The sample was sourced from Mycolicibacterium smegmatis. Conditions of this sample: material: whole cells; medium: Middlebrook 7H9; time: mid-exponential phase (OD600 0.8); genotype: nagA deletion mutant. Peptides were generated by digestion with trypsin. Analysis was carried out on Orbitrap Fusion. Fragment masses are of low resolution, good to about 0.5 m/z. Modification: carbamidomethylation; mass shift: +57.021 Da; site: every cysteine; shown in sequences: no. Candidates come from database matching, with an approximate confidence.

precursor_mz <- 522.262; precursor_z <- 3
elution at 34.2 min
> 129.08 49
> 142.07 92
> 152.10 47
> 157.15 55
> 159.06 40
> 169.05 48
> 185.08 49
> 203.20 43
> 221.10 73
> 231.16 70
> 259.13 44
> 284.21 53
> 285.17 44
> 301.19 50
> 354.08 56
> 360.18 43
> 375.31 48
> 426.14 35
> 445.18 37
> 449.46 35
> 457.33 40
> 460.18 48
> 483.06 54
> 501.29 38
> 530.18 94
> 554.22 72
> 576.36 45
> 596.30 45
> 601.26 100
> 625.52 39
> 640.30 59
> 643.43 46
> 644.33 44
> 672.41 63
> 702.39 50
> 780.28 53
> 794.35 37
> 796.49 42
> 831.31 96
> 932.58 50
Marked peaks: 530.18 (y(5)); 601.26 (y(6)); 672.41 (y(7)); 780.28 (b(7)); 483.06 (b(4) or b(9)++); 554.22 (b(5) or b(11)++)
Leading candidate: DTEHAPELAAAQGVR (prob. 99%)
Chemical formula: C65H105N21O24; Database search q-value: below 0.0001; From protein: Carboxyltransferase subunit of acetyl-CoA carboxylase (accD3, I7G8E8); Location: 412-426; Taxon: Mycolicibacterium smegmatis; Precursor neutral mass: 1563.764 Da